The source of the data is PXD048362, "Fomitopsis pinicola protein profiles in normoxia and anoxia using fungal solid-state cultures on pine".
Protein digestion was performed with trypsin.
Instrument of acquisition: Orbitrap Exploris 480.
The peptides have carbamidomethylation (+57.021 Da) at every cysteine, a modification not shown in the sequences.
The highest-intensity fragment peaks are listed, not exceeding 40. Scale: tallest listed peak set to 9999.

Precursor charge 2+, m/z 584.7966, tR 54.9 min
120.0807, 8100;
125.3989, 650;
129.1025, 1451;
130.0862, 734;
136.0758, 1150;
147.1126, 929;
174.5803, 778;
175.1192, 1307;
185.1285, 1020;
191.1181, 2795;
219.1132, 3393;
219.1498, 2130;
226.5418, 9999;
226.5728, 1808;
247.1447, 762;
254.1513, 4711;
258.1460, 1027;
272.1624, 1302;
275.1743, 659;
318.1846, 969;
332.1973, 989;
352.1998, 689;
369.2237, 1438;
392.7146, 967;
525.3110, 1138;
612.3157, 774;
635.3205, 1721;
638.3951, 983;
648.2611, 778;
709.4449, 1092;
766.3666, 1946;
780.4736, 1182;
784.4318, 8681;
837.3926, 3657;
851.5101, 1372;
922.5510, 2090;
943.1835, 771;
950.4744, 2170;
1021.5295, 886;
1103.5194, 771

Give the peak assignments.
y1 +K: 147.1126
y2 +Q: 275.1743
y5 +SCI: 635.3205
y6 +M: 766.3666
y7 +A: 837.3926
y8 +I: 950.4744
y9 +A: 1021.5295
b2 +FA: 219.1132
b3 +I: 332.1973
y1-H2O: 129.1025
y1-NH3: 130.0862
y2-NH3: 258.1460
a2: 191.1181
imm F: 120.0807

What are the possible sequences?
FAIAMSCIQK
Posterior probability: 0.99
Apparently also in the isolation window: FVAAAAIGVPPR/2 at m/z 584.85, with y1 175.1192, b2 247.1447, b3 318.1846, y3 369.2237, y6 638.3951, y8 780.4736, y9 851.5101, y10 922.5510